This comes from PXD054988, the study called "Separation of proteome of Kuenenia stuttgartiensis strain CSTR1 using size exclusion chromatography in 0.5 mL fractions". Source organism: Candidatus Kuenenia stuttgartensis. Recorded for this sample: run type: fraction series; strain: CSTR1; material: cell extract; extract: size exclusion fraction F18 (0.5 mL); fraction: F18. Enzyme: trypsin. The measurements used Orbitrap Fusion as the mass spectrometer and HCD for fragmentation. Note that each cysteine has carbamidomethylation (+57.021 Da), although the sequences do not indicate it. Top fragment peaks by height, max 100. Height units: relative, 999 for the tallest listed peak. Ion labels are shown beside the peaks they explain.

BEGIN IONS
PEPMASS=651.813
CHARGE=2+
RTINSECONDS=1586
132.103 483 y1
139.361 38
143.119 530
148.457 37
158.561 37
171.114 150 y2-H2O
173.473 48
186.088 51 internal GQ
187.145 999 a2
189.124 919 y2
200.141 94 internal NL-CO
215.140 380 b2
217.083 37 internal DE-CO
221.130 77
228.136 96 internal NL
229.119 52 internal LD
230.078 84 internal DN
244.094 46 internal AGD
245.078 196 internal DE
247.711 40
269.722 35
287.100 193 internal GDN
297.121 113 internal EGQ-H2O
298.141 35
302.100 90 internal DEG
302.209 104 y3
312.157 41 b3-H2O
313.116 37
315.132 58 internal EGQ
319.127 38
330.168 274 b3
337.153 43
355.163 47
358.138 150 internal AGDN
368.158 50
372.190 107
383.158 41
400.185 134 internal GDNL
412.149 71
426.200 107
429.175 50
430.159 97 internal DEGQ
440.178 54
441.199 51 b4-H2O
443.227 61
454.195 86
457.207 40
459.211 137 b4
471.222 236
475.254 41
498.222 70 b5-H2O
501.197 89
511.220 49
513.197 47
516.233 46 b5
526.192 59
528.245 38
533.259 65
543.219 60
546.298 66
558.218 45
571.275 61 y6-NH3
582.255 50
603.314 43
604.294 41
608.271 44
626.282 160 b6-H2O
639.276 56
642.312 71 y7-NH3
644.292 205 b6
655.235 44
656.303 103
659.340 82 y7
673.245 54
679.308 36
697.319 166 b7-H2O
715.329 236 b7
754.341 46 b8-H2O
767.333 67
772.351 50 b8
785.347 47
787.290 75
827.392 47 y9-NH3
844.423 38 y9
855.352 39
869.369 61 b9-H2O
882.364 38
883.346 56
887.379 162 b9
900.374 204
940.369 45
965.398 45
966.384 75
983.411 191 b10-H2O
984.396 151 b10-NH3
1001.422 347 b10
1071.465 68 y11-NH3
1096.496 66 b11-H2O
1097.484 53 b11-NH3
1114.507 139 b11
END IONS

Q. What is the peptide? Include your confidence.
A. TLDEGQAGDNLGL (confidence 99%)